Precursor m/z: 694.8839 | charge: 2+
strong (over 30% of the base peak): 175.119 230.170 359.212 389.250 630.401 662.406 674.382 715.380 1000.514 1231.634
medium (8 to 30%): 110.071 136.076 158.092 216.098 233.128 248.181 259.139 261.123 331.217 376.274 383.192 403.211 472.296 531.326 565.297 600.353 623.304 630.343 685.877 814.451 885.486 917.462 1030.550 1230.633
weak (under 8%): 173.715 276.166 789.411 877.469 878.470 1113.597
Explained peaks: 175.12 is y1+ +R; 276.17 is y2+ +T; 389.25 is y3+ +I; 674.38 is y6+ +VAD; 789.41 is y7+ +D; 917.46 is y8+ +Q; 1030.55 is y9+ +I; 359.21 is b1+ +[+229.1629]-E; 472.30 is b2+ +I; 600.35 is b3+ +Q; 715.38 is b4+ +D; 814.45 is b5+ +V; 885.49 is b6+ +A; 1000.51 is b7+ +D; 1113.60 is b8+ +I; 158.09 is y1-NH3+; 259.14 is y2-NH3+; 331.22 is a1+; 685.88 is parent-H2O++; 230.17 is cleaved tag
Top candidate: [+229.1629]-EIQDVADITR, probability 0.99
Mods: a TMT 6/10/11-plex tag on the N-terminus
Formula: C56[13C]4H102N15[15N]O21
Calculated monoisotopic mass: 1387.7510 Da
Precursor mass error: +1.6 ppm
Bonds covered: 9 of 9
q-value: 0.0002
Protein: Chemotaxis protein CheW (DQK91_17860, A0A6P1ZCW9)
Protein's organism: Oceanidesulfovibrio marinus
Order taken from the database: none

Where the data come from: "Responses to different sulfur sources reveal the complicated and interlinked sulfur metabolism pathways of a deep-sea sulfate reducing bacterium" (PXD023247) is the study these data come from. The sample comes from Oceanidesulfovibrio marinus. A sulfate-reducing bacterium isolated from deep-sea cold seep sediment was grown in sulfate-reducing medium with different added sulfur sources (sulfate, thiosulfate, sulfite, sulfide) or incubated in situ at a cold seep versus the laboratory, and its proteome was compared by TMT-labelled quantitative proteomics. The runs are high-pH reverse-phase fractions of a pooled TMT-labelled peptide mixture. Digestion enzyme: trypsin. Precursors were fragmented using HCD; instrument: Q Exactive Plus.